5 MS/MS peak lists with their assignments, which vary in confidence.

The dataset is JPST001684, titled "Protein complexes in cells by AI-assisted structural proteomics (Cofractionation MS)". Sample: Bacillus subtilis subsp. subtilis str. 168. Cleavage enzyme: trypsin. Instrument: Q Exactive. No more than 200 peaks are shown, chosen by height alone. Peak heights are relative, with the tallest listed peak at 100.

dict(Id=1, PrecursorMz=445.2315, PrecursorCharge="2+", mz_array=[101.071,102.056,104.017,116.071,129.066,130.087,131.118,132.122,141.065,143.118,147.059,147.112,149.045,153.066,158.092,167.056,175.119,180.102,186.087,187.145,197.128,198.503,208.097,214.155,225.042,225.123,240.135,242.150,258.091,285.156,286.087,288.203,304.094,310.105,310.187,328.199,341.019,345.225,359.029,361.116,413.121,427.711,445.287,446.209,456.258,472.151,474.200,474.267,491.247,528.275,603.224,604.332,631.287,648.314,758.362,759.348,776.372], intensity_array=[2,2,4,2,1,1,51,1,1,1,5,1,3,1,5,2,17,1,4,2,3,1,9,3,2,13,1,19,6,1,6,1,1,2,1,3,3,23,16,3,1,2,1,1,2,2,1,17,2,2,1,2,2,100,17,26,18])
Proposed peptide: LQC[+71.0371]EGLR (very likely, 90%)
Protein: Threonine--tRNA ligase 1 (thrS, P18255)
Peak annotations:
ion	m/z
Q immonium	101.071
E immonium	102.056
y1-NH3	158.092
y1	175.119
a2	214.155
b2-NH3	225.123
b2	242.150
internal-C[+71.0371]E-H2O	286.087
y2	288.203
internal-C[+71.0371]E	304.094
y3-NH3	328.199
y3	345.225
internal-C[+71.0371]EG	361.116
y4-H2O	456.258
internal-C[+71.0371]EGL	474.200
y4	474.267
y5-NH3	631.287
y5	648.314
y6-H2O	758.362
y6-NH3	759.348
y6	776.372

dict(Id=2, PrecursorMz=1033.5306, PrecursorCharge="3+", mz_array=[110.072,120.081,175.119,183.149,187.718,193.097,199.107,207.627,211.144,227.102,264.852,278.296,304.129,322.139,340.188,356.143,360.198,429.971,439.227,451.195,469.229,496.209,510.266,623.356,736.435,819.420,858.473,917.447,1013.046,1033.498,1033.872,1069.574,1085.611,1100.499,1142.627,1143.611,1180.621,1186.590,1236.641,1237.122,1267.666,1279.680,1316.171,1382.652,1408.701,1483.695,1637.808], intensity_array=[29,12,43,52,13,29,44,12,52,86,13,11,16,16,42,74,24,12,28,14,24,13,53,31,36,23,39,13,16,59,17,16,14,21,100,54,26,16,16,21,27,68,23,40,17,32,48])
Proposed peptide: LPEEGTTSFLATTITQEHGNISQALVNAR (very likely, 90%)
Molecular formula: C133H216N38O47; Error: +0.6 ppm; Explained intensity: 53%; Protein: N-acetylglucosamine-6-phosphate deacetylase (nagA, O34450); Order not fixed by the main ion series: L1-P2, G5-T6, T7-I14, T15-E17, N20-I21, S22-V26, N27-A28
Peak annotations:
ion	m/z
H immonium	110.072
F immonium	120.081
y1	175.119
a2	183.149
internal-PE-CO	199.107
b2	211.144
internal-PE	227.102
b3	340.188
internal-PEE	356.143
y3	360.198
b4	469.229
y15++	819.420
y8	858.473
y10	1085.611
y11	1142.627
y23++	1236.641
y12	1279.680
y15	1637.808

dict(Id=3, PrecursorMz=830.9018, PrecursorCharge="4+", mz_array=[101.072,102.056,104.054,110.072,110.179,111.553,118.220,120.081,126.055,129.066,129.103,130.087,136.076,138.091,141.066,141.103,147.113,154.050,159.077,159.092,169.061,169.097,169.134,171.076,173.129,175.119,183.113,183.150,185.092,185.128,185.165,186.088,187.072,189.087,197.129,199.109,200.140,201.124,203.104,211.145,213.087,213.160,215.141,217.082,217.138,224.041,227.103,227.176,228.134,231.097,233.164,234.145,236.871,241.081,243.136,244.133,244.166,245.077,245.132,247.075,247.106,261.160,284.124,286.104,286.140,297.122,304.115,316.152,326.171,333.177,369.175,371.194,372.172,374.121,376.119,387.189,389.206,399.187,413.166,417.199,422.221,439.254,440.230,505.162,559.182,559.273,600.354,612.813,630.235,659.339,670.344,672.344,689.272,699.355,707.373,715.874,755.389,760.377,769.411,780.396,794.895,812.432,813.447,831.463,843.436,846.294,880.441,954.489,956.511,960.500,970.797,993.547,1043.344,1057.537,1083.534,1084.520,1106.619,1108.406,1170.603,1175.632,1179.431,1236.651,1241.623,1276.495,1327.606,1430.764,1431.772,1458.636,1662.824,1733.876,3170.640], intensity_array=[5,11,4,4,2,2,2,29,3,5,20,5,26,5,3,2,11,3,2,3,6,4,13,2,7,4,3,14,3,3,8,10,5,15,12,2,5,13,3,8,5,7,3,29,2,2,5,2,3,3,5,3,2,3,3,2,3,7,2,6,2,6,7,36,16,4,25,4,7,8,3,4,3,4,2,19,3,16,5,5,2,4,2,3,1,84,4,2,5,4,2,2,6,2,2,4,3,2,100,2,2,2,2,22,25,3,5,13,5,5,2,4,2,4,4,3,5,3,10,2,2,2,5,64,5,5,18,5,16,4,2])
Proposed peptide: SESLPVGFAKPDM[Oxidation]NIFIMDEEGQPLPEGEK (likely, 65%) or SESLPVGFAKPDMNIFIM[Oxidation]DEEGQPLPEGEK (long shot, 25%)
Protein: D-alanine--D-alanyl carrier protein ligase (dltA, P39581)
Peak annotations, taking the likeliest candidate:
ion	m/z
Q immonium	101.072
E immonium	102.056
M immonium	104.054
F immonium	120.081
y1-H2O	129.103
y1-NH3	130.087
y1	147.113
internal-EG-CO	159.077
internal-EG-H2O	169.061
internal-PV-CO	169.134
internal-SL-CO	173.129
internal-SL-H2O	183.113
internal-LP-CO	183.150
internal-PD-CO	185.092
internal-GQ	186.088
internal-EG	187.072
a2	189.087
internal-PV	197.129
internal-PE-CO	199.109
internal-AK	200.140
internal-SL	201.124
internal-LP	211.145
internal-PD	213.087
b2	217.082
internal-IM-CO	217.138
internal-PE	227.103
internal-NI	228.134
internal-IF-CO	233.164
internal-DE	245.077
internal-IM	245.132
internal-MD	247.075
internal-IF	261.160
internal-PEG	284.124
b3-H2O	286.104
b3	304.115
y3-NH3	316.152
y3	333.177
internal-DEE	374.121
internal-MDE	376.119
a4	389.206
b4-H2O	399.187
internal-PEGE	413.166
b4	417.199
y8-H2O++	440.230
internal-MDEE	505.162
y5	559.273
internal-PVGFAK	600.354
b7	670.344
y7	769.411
y8-NH3	880.441
y9	954.489
y10	1083.534
y12	1327.606
y13	1458.636

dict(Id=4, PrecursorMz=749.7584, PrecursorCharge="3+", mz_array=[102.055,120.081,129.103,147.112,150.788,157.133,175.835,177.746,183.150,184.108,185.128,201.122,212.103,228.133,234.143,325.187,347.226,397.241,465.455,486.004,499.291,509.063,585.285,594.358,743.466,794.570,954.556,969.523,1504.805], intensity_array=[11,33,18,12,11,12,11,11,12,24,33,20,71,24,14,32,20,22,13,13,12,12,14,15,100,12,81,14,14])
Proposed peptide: LASLNILEDPLNPNPVTVLSK (very likely, 90%)
Molecular formula: C101H171N25O32; Error: +0.5 ppm; Explained intensity: 79%; Protein: Putative adenine deaminase YerA (yerA, O34909); Order not fixed by the main ion series: L1-A2, S3-N5, I6-D9, P10-N12, P13-N14, P15-V18
Peak annotations:
ion	m/z
E immonium	102.055
y1-H2O	129.103
y1	147.112
a2	157.133
internal-NP-CO	184.108
b2	185.128
internal-SL	201.122
internal-NP	212.103
internal-LN	228.133
y2	234.143
internal-PLN	325.187
y3	347.226
internal-PVTV	397.241
b5	499.291
b6-H2O	594.358
y7	743.466
y9	954.556
b9	969.523
b14	1504.805

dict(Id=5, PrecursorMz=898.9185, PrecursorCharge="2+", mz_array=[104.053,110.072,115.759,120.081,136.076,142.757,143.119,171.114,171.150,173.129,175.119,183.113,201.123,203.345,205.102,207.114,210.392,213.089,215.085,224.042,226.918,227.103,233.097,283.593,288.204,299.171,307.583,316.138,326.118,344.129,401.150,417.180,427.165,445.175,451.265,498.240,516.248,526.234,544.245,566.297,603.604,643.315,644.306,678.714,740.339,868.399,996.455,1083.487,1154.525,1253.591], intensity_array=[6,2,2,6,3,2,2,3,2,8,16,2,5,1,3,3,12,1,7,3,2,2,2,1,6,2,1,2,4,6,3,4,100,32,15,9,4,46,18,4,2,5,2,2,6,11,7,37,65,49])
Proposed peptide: [-17.0265]-QTMTVVASQQC[+71.0371]DYLR (very likely, 90%)
Protein: Uncharacterized protein YsmA (ysmA, P11469)
Peak annotations:
ion	m/z
M immonium	104.053
Y immonium	136.076
internal-VA-CO	143.119
internal-VA	171.114
internal-TV-CO	173.129
y1	175.119
internal-TV-H2O	183.113
internal-TV	201.123
internal-TM-CO	205.102
b2	213.089
internal-TM-H2O	215.085
internal-TM	233.097
y2	288.204
a3	316.138
b3-H2O	326.118
b3	344.129
a4	417.180
b4-H2O	427.165
b4	445.175
y3	451.265
a5	516.248
b5-H2O	526.234
b5	544.245
y4	566.297
b6	643.315
y5	740.339
y6	868.399
y7	996.455
y8	1083.487
y9	1154.525
y10	1253.591